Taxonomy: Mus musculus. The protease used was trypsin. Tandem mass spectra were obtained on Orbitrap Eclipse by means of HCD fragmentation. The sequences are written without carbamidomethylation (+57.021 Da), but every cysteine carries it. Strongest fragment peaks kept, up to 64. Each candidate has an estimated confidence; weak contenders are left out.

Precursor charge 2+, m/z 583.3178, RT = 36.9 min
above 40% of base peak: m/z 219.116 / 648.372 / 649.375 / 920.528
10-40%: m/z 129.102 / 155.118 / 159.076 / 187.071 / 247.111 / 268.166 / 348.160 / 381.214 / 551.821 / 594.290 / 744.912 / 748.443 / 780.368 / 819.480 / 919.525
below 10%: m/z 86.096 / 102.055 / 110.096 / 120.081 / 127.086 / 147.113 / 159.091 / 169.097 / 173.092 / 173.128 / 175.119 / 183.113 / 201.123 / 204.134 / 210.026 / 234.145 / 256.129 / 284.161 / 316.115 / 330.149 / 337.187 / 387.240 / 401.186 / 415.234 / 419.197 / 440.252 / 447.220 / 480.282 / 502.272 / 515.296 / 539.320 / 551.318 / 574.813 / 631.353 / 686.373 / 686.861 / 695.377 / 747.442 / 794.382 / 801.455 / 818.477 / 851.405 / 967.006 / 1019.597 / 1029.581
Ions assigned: y1 +K = 147.113 | y2 +S = 234.145 | y3 +F = 381.214 | y4 +V = 480.282 | y5 +A = 551.318 | y6 +P = 648.372 | y7 +V = 747.442 | y8 +A = 818.477 | y9 +T = 919.525 | b2 +M(+15.99)V = 247.111 | b3 +T = 348.160 | b4 +A = 419.197 | y1-H2O = 129.102 | y8-NH3 = 801.455 | b2-CH4SO = 183.113 | b3-CH4SO = 284.161 | b3-H2O = 330.149 | b4-H2O = 401.186 | a2 = 219.116 | internal PA = 169.097 | internal TA = 173.092 | internal VT-CO = 173.128 | internal VT = 201.123 | internal AVP = 268.166 | internal PAVF = 415.234 | imm. F = 120.081
Proposed peptide: M(+15.99)VTAVPAVFSK
Est. probability: 99%
Precursor mass error: -0.2 ppm
Cleavages seen: 9 of 10
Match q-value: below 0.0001
Taxon: Mus musculus